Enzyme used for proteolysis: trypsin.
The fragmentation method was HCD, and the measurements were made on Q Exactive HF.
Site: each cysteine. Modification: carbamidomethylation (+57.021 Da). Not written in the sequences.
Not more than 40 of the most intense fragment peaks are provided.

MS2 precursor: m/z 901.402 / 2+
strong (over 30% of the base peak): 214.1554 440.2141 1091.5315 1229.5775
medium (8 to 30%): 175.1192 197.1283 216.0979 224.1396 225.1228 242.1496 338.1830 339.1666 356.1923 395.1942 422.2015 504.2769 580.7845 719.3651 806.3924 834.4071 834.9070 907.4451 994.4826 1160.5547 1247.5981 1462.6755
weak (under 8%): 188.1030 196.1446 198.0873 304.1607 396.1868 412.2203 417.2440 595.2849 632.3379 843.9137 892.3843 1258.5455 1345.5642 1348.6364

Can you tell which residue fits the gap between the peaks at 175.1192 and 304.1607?
That is a gap of 129.0415, so it matches glutamate (E) (residue mass 129.0426).

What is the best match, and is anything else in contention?
QLNTSS[Phospho]PSTSSQSLER
Probability correct: 0.99

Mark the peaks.
175.1192 y1; 188.1030 internal NT-CO; 198.0873 internal NT-H2O; 214.1554 a2; 216.0979 internal NT; 224.1396 b2-H2O; 225.1228 b2-NH3; 242.1496 b2; 304.1607 y2; 338.1830 b3-H2O; 339.1666 b3-NH3; 356.1923 b3; 417.2440 y3; 440.2141 b4-NH3; 504.2769 y4; 580.7845 y11-H3PO4^2+; 632.3379 y5; 719.3651 y6; 806.3924 y7; 892.3843 prec-H2O^2+; 907.4451 y8; 994.4826 y9; 1091.5315 y10; 1160.5547 y11-H3PO4; 1247.5981 y12-H3PO4; 1258.5455 y11; 1345.5642 y12; 1348.6364 y13-H3PO4; 1462.6755 y14-H3PO4

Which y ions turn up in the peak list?
y1, y2, y3, y4, y5, y6, y7, y8, y9, y10, y11 and y12.